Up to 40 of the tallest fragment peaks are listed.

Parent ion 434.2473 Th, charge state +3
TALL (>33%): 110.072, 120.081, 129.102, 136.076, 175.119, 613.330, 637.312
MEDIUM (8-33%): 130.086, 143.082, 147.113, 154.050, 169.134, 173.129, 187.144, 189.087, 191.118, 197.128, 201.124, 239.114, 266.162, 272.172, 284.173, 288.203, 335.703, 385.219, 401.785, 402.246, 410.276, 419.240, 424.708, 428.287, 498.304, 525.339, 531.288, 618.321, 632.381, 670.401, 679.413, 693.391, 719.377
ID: KVLSPYDLTHK
Assignment confidence: high, 99%
Lower-ranked matches: none found
Calculated monoisotopic mass: 1299.7187 Da; Precursor error: +1.1 ppm; Bond coverage: 7 of 10; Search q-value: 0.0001; Residues the ladder does not order: K1-S4
Peak identities: 136.076 imm(Y); 129.102 y1-H2O; 110.072 imm(H); 613.330 y5; 147.113 y1; 410.276 b4-H2O; 428.287 b4; 335.703 b6-H2O++; 284.173 y2; 130.086 y1-NH3; 385.219 y3; 525.339 b5; 498.304 y4; 266.162 y2-H2O

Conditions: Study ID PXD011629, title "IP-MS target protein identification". Monoclonal antibodies were used to immunoprecipitate their target proteins from cell culture extracts, maize or zebrafish tissue lysates. The specific bands, identified by comparison with a negative antibody control on SDS-PAGE and Western blot, were excised and analysed by LC-MS/MS to identify the antigen. Recorded for this sample: material: SDS-PAGE gel band of immunoprecipitate; treatment: immunoprecipitation with monoclonal antibody; extract: antibody pull-down, in-gel digest. Digestion protease: trypsin. Fragmentation technique: HCD.